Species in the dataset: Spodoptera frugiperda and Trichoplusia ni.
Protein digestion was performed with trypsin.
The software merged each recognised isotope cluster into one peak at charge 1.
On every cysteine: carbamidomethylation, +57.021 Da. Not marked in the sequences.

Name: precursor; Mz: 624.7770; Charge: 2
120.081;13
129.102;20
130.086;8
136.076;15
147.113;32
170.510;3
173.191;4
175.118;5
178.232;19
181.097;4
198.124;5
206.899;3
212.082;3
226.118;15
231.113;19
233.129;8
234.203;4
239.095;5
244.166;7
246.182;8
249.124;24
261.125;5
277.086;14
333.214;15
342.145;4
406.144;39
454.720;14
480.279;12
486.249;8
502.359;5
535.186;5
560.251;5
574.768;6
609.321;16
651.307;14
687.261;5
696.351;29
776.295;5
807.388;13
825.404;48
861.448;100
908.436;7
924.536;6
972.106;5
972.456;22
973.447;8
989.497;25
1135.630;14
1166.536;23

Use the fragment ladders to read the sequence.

Precursor m/z = 624.7770, charge = 2+, neutral mass = 1247.539 Da.

The y ladder begins at 19.018 (water plus a proton) and is read from the C-terminus:
y1 147.113: +128.095 = K
y2 246.182: +99.069 = V
y3 333.214: +87.032 = S
y4 480.279: +147.065 = F
y5 609.321: +129.042 = E
y6 696.351: +87.030 = S
y7 825.404: +129.053 = E
Final y -> MH+: 423.14 = an open gap

From these steps alone: [gap 423.14]ESEFSVK.

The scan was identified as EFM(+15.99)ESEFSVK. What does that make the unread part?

423.14 = EFM(+15.99) (calculated 423.146)
Total: 1247.538 Da calculated, 1247.539 Da from the precursor.

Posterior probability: 0.99
Matched peaks: y1 +K = 147.113; y2 +V = 246.182; y3 +S = 333.214; y4 +F = 480.279; y5 +E = 609.321; y6 +S = 696.351; y7 +E = 825.404; y9^2 +FM(+15.99) = 560.251; y1-H2O = 129.102; y1-NH3 = 130.086; y7-H2O = 807.388; y8-CH4SO = 908.436; b3-H2O = 406.144; b4-H2O = 535.186; a2 = 249.124; immonium F = 120.081